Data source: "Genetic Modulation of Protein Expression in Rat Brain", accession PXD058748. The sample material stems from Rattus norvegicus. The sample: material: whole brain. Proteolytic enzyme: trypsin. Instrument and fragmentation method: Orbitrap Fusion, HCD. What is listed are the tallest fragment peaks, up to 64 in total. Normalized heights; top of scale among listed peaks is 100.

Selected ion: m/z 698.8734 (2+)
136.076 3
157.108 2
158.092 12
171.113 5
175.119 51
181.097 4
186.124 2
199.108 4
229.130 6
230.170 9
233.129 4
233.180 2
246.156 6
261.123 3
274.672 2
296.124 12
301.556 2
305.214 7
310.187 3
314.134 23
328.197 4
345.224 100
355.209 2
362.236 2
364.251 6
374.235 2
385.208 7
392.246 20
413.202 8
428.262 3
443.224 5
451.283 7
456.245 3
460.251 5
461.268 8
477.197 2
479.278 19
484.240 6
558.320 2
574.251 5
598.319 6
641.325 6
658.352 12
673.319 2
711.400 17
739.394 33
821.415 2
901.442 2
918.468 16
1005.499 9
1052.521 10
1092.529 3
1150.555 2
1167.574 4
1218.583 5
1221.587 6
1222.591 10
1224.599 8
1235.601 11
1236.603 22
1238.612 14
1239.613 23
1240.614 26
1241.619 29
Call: (+304.21)-SSPYPTDVAR
Certainty: high
Not ruled out: none
Modified residues: a TMTpro tag on the N-terminus | Intensity explained: 68%
Assignments:
ion	m/z
y1 +R	175.12
y2 +A	246.16
y3 +V	345.22
y4 +D	460.25
y6 +PT	658.35
y7 +Y	821.42
y8 +P	918.47
y9 +S	1005.50
b1 +(+304.21)-S	392.25
b2 +S	479.28
b4 +PY	739.39
b7 +PTD	1052.52
y1-H2O	157.11
y1-NH3	158.09
y2-NH3	229.13
y3-NH3	328.20
y4-NH3	443.22
y6-NH3	641.33
y8-NH3	901.44
b2-H2O	461.27
b3-H2O	558.32
a1	364.25
a2	451.28
a4	711.40
internal-VA	171.11
internal-PT-H2O	181.10
internal-PT	199.11
internal-PY-CO	233.13
internal-PY	261.12
internal-PTD-H2O	296.12
internal-PTD	314.13
internal-PTDV	413.20
internal-YPTD	477.20
internal-PTDVA	484.24
internal-PYPTD	574.25
internal-PYPTDV	673.32
imm(Y)	136.08
cleaved tag	305.21